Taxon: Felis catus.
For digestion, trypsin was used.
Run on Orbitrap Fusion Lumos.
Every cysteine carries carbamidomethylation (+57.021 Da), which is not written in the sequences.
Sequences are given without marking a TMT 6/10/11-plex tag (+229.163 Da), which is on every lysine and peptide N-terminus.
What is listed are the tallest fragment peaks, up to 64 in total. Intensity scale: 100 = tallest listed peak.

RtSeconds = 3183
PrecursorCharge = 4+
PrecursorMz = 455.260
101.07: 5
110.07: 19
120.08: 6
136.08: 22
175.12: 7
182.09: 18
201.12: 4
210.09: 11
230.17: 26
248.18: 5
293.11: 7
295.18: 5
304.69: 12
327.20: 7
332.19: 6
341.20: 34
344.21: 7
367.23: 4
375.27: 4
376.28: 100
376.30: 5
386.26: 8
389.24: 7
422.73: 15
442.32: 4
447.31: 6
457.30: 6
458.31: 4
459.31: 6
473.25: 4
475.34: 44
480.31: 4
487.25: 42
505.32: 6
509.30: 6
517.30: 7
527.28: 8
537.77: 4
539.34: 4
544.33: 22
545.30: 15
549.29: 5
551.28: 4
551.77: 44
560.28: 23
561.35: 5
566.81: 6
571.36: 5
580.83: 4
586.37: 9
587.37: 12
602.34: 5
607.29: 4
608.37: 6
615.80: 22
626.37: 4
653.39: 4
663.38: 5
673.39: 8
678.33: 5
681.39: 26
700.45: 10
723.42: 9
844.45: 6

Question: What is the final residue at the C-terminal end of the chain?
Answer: Residue: lysine (K).

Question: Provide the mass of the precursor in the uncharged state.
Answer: The neutral mass is 1817.011 Da, from (m/z − 1.00728) × 4.

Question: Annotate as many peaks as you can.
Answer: 376.28 -> y1+, 551.77 -> b7++, 475.34 -> y2+, 487.25 -> b6++, 341.20 -> b4++, 681.39 -> b4+, 230.17 -> cleaved tag, 615.80 -> b8++, 544.33 -> b3+, 136.08 -> Y immonium, 110.07 -> H immonium, 422.73 -> b5++, 293.11 -> int YE, 344.21 -> b1+, 332.19 -> b4-H2O++, 457.30 -> b2+, 844.45 -> b5+, 101.07 -> Q immonium, 663.38 -> b4-H2O+, 653.39 -> a4+, 607.29 -> b8-NH3++, 201.12 -> int IS

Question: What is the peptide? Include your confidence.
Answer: {"NISHYEEQLVK": "99%"}